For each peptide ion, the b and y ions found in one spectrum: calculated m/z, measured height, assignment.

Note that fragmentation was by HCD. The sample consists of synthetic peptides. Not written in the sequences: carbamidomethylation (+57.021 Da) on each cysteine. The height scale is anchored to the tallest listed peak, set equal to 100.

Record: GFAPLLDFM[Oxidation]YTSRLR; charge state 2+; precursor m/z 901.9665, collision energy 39
175.1190  54 y1+; 205.0972  100 b2+; 276.1343  38 b3+; 288.2030  13 y2+; 373.1870  21 b4+;
444.3041  8 y3+; 486.2711  11 b5+; 531.3362  13 y4+; 545.2791  14 y8++; 599.3552  14 b6+;
632.3839  7 y5+; 764.4030  3 y12++; 795.4471  14 y6+; 861.4505  38 b8+

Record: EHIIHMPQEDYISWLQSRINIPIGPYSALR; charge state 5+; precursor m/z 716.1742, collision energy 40
175.1190  43 y1+; 247.1421  2 b4++; 267.1088  48 b2+; 288.2030  7 y2+; 353.6978  22 y6++;
359.2401  13 y3+; 380.1928  42 b3+; 381.1918  9 b6++; 429.7182  3 b7++; 446.2722  57 y4+;
487.2769  6 y9++; 493.2769  15 b4+; 493.7475  6 b8++; 558.2687  4 b9++; 609.3355  50 y5+;
615.7822  52 b10++; 630.3358  22 b5+; 674.3243  4 b16+++; 697.3139  16 b11++; 706.3882  41 y6+;
753.8559  3 b12++; 761.3763  32 b6+; 763.4097  100 y7+; 778.9490  3 y14++; 842.9783  13 y15++;
876.4938  19 y8+; 899.5203  10 y16++; 973.5466  19 y9+; 992.5600  3 y17++; 1036.0760  3 y18++;
1230.5571  9 b10+; 1246.1130  3 b20++; 1393.6205  5 b11+; 1506.7046  3 b12+

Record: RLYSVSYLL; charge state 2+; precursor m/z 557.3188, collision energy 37
132.1019  31 y1+; 245.1860  27 y2+; 260.6476  1 b4++; 270.1924  2 b2+; 353.6978  3 b6++;
433.2558  6 b3+; 520.2878  24 b4+; 594.3497  1 y5+; 619.3562  21 b5+; 706.3882  96 b6+;
869.4516  100 b7+; 982.5356  12 b8+

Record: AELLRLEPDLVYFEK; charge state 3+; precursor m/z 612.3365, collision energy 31
147.1128  17 y1+; 201.0870  100 b2+; 276.1554  21 y2+; 292.1818  4 b5++; 293.6472  1 y4++;
314.1711  13 b3+; 343.1814  2 y5++; 348.7238  2 b6++; 413.2451  4 b7++; 423.2238  31 y3+;
427.2551  1 b4+; 461.7715  1 b8++; 505.7633  42 y8++; 519.2849  2 b9++; 570.2846  1 y9++;
575.8270  3 b10++; 583.3562  12 b5+; 586.2871  59 y4+; 685.3555  27 y5+; 696.4403  9 b6+;
704.8772  8 y11++; 761.4192  30 y12++; 780.4271  1 b13++; 798.4396  18 y6+; 817.9612  85 y13++;
825.4828  40 b7+; 882.4825  12 y14++; 913.4666  11 y7+; 1010.5193  25 y8+; 1037.5626  19 b9+;
1139.5619  1 y9+; 1150.6466  7 b10+; 1249.7151  1 b11+; 1252.6460  1 y10+; 1412.7784  1 b12+

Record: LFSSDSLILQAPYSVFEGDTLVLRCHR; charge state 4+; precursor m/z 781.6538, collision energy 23
175.1190  5 y1+; 261.1598  16 b2+; 348.1918  3 b3+; 613.8248  8 y10++; 650.3281  58 y16+++;
674.0071  14 y17+++; 678.3461  8 y11++; 716.6934  4 y18+++; 750.3668  17 b7+; 751.8802  20 y12++;
754.3881  19 y19+++; 801.4145  9 y13++; 844.9305  18 y14++; 863.4509  27 b8+; 926.4622  6 y15++;
974.9885  100 y16++; 1010.5071  35 y17++; 1074.5364  20 y18++; 1104.5935  8 b10+; 1131.0784  10 y19++;
1175.6306  12 b11+

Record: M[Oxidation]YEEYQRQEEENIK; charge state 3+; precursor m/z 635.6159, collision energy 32
147.1128  31 y1+; 260.1969  10 y2+; 311.1060  17 b2+; 374.2398  9 y3+; 440.1486  12 b3+;
503.2824  10 y4+; 523.2673  11 y8++; 569.1912  2 b4+; 587.2966  15 y9++; 632.3250  10 y5+;
668.8282  44 y10++; 733.3495  63 y11++; 761.3676  3 y6+; 797.8708  100 y12++; 879.4025  41 y13++;
889.4261  3 y7+

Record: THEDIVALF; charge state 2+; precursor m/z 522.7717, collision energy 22
166.0863  43 y1+; 239.1139  1 b2+; 279.1703  23 y2+; 348.1716  4 b6++; 350.2074  3 y3+;
368.1565  1 b3+; 383.6901  24 b7++; 440.2322  10 b8++; 449.2758  1 y4+; 483.1834  1 b4+;
596.2675  7 b5+; 695.3359  20 b6+; 766.3730  100 b7+; 879.4570  49 b8+

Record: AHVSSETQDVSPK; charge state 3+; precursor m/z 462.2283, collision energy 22
147.1128  3 y1+; 209.1033  11 b2+; 241.6215  1 b5++; 244.1656  15 y2+; 273.1501  2 y5++;
306.1428  6 b6++; 308.1717  9 b3+; 331.1976  26 y3+; 337.1794  14 y6++; 356.6667  22 b7++;
387.7032  28 y7++; 395.2037  9 b4+; 420.6960  3 b8++; 430.2660  26 y4+; 478.2094  10 b9++;
482.2358  10 b5+; 527.7437  2 b10++; 545.2930  100 y5+; 571.2596  3 b11++; 611.2784  68 b6+;
657.3203  4 y12++; 673.3515  59 y6+; 712.3260  17 b7+; 774.3992  17 y7+; 840.3846  2 b8+;
955.4116  7 b9+

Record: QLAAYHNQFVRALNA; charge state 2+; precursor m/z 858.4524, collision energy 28
204.0979  11 y2+; 242.1499  34 b2+; 313.1870  43 b3+; 317.1819  2 y3+; 384.2242  34 b4+;
388.2191  2 y4+; 544.3202  47 y5+; 547.2875  11 b5+; 585.3123  57 y10++; 643.3886  22 y6+;
664.8466  14 b11++; 666.8440  23 y11++; 684.3464  25 b6+; 700.3651  21 b12++; 702.3625  31 y12++;
737.8811  66 y13++; 756.9072  43 b13++; 790.4570  36 y7+; 794.4232  17 y14++; 798.3893  11 b7+;
813.9286  37 b14++; 918.5156  35 y8+; 926.4479  7 b8+; 1032.5585  90 y9+; 1073.5164  5 b9+;
1169.6174  100 y10+; 1172.5847  8 b10+; 1332.6808  46 y11+; 1403.7179  27 y12+; 1474.7550  32 y13+

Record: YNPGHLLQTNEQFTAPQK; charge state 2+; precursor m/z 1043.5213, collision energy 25
372.2242  31 y3+; 443.2613  6 y4+; 569.2466  6 b5+; 682.3307  13 b6+; 795.4148  8 b7+;
827.9310  8 y14++; 904.9681  100 y16++; 961.9896  5 y17++; 1062.5215  7 y9+; 1163.5691  10 y10+;
1291.6277  11 y11+; 1404.7118  14 y12+; 1714.8184  10 b15+